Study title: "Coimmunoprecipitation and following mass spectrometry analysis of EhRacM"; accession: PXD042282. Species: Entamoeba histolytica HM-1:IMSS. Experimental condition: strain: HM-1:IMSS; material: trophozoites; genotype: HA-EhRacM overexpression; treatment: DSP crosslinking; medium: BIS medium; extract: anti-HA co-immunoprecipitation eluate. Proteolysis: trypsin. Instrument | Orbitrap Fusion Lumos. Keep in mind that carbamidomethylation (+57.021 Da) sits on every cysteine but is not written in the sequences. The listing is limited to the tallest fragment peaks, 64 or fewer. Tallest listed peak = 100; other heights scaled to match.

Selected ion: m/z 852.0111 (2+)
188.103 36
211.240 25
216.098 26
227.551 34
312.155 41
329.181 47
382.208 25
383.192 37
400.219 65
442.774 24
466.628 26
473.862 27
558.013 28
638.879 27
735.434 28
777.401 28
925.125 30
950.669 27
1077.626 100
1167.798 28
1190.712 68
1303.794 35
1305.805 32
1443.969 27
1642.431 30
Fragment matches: 1077.626 = y10 | 1190.712 = y11 | 400.219 = b4 | 329.181 = b3 | 312.155 = b3-NH3 | 383.192 = b4-NH3 | 188.103 = a2 | 1303.794 = y12 | 735.434 = y6 | 216.098 = b2 | 382.208 = b4-H2O
Proposed sequence: QSLAILGTIAQYLALK - 0.90
Modified residues: none
Error: +2.8 ppm
Explained intensity: 56%
Protein match: Alpha-1,4 glucan phosphorylase (EHI_096830, C4LWJ2)
Protein positions: 610-625
Measured neutral mass: 1702.008 Da
Residues whose order the peaks leave open: Q1-S2, G7-A10, Q11-K16